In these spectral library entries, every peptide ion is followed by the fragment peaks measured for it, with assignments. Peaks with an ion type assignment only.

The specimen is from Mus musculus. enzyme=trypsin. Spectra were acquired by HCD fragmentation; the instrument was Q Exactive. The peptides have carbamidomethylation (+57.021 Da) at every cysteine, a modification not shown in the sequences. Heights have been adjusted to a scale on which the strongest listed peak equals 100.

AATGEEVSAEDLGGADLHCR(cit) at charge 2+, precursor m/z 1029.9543
143.081   5 = b2 / 159.076   10 = y1-NH3 / 187.071   13 = internal GE
212.102   5 = internal ATG-H2O / 230.114   6 = internal ATG / 244.129   7 = b3
259.092   10 = internal EE / 270.108   6 = internal TGE-H2O / 283.140   6 = b4-H2O
288.118   17 = internal TGE / 316.114   16 = internal GEE / 336.132   16 = y2
359.156   6 = internal ATGE / 412.182   11 = b5-H2O / 415.181   5 = internal GEEV
417.160   24 = internal TGEE / 430.192   9 = b5 / 473.192   16 = y3
541.226   13 = b6-H2O / 559.234   16 = b6 / 569.254   6 = y4-NH3
586.276   48 = y4 / 640.293   11 = b7-H2O / 658.302   9 = b7
684.277   4 = y5-NH3 / 701.305   13 = y5 / 727.327   6 = b8-H2O
772.338   4 = y6 / 829.358   12 = y7 / 886.381   52 = y8
999.467   50 = y9 / 1114.492   39 = y10 / 1225.523   5 = y11-H2O
1226.521   6 = y11-H2O isotope / 1243.537   36 = y11 / 1314.572   43 = y12
1383.598   9 = y13-H2O / 1384.600   10 = y13-H2O isotope / 1401.606   100 = y13
1500.675   30 = y14 / 1611.705   6 = y15-H2O / 1629.719   18 = y15
1815.764   5 = y17
P(correct): 85%

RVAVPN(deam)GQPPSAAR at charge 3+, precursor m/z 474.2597
101.071   20 = imm Q / 120.081   20 = b2-NH3²⁺ / 158.092   16 = y1-NH3
175.119   66 = y1 / 270.108   14 = internal PN(deam)G / 299.668   20 = y6²⁺
327.213   17 = b3 / 398.165   17 = internal PN(deam)GQ / 398.286   45 = a4
404.224   11 = y4 / 426.281   98 = b4 / 501.276   78 = y5
581.305   10 = y6-NH3 / 598.330   100 = y6 / 638.363   24 = b6
667.390   10 = a7 / 695.381   36 = b7 / 795.445   22 = a8
823.439   15 = b8
P(correct): 98%

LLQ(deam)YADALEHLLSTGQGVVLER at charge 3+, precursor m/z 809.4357
175.118   24 = y1 / 199.180   100 = a2 / 215.138   12 = internal LQ(deam)-CO
227.174   42 = b2 / 243.133   14 = internal LQ(deam) / 251.149   12 = internal HL
267.108   6 = internal EH / 304.161   6 = y2 / 356.216   16 = b3
380.191   9 = internal LEH / 417.245   14 = y3 / 516.312   19 = y4
578.285   6 = b10²⁺ / 672.404   24 = y6 / 800.456   7 = y7
857.484   27 = y8 / 861.475   8 = y16²⁺ / 918.992   8 = y17²⁺
954.508   14 = y18²⁺ / 958.527   23 = y9 / 1036.040   15 = y19²⁺
1036.548   26 = y19²⁺ isotope / 1045.561   70 = y10 / 1091.563   9 = y20-H2O²⁺
1100.565   14 = y20²⁺ / 1101.062   20 = y20²⁺ isotope / 1155.567   8 = b10
1158.645   73 = y11 / 1268.637   6 = b11 / 1271.731   34 = y12
1408.795   23 = y13 / 1537.824   18 = y14 / 1650.917   6 = y15
P(correct): 99%